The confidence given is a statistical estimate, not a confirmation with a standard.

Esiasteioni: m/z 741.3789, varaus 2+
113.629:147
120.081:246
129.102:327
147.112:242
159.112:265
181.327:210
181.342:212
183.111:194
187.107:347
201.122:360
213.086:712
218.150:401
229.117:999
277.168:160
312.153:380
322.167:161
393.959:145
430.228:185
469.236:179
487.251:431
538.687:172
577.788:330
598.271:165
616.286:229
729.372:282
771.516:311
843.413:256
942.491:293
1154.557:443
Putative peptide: IDVPDVNIEGPDAK
Estimated confidence: high
Could also be: n/a
Mods: none
Monoisotopic mass: 1480.7409 Da
Mass error: +1.6 ppm
Matched intensity: 69%
Cleavages seen: 10 of 13
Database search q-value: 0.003
Organism: Mus musculus
Measured neutral mass: 1480.743 Da
Peptide ends: one end was not made by the enzyme
Peak identities:
y1-H2O+: 129.102
y1+: 147.112
a2+: 201.122
internal-PD: 213.086
y2+: 218.150
b2+: 229.117
internal-DVP: 312.153
y4+: 430.228
y5-H2O+: 469.236
y5+: 487.251
y11++: 577.788
y6+: 616.286
y7+: 729.372
y8+: 843.413
y9+: 942.491
y11+: 1154.557

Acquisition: The origin of the sample is Mus musculus. The protease here was trypsin. Spectra were acquired on Q Exactive.